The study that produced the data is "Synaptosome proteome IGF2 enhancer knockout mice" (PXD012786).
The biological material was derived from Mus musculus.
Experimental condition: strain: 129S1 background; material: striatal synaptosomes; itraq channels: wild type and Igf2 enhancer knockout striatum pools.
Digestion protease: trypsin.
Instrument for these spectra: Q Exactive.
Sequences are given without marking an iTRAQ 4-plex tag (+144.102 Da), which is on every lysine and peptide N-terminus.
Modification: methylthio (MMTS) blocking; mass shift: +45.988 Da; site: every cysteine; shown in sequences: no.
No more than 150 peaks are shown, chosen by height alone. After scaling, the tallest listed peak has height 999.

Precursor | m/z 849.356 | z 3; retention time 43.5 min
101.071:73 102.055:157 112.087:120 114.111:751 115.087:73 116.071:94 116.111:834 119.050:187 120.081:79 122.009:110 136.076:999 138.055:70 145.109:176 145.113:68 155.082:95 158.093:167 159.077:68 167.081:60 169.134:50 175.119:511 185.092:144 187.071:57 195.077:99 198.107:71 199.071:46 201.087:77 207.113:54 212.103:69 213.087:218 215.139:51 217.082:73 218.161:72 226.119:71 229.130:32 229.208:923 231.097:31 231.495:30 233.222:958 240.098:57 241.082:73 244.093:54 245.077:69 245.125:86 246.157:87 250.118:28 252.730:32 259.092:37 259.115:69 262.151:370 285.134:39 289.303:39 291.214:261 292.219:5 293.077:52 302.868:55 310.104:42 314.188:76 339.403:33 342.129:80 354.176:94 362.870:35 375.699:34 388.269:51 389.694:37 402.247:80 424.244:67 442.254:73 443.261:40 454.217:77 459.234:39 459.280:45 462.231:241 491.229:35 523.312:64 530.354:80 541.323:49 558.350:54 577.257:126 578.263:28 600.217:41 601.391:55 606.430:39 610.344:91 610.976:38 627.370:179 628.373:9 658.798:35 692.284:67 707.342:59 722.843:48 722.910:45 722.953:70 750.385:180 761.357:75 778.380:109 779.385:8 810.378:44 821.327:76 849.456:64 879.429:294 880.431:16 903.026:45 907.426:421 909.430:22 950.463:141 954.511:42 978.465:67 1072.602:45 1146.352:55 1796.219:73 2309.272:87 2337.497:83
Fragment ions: y1 175.119 | y2 262.151 | y4 462.231 | y5 577.257 | y6 692.284 | y7 821.327 | b3 459.280 | b4 558.350 | b5 707.342 | b5++ 354.176 | b6 778.380 | b6++ 389.694 | b7 907.426 | b7++ 454.217 | b8 978.465 | y1-NH3 158.093 | y2-NH3 245.125 | b3-NH3 442.254 | b4-NH3 541.323 | b6-NH3 761.357 | a4 530.354 | a6 750.385 | a7 879.429 | a8 950.463 | internal-PDE 342.129 | internal-PDEEE 600.217 | E immonium 102.055 | R-NH3 immonium 112.087 | Y immonium 136.076 | cleaved tag 145.109 | reporter ion 114.111 | reporter ion 116.111 | b3-NH3 iso1 443.261 | y5 iso1 578.263 | b6 iso1 779.385 | a7 iso1 880.431
What it could be:
#1 RASVCAEAYNPDEEEDDAESR, 0.99
Calculated monoisotopic mass: 2545.0455 Da; Explained intensity: 50%; From protein: cAMP-dependent protein kinase type II-beta regulatory subunit (Prkar2b, P31324); Position in protein: 110-130; Protein's organism: Mus musculus; Residues whose order the peaks leave open: R1-S3, Y9-E14, A18-E19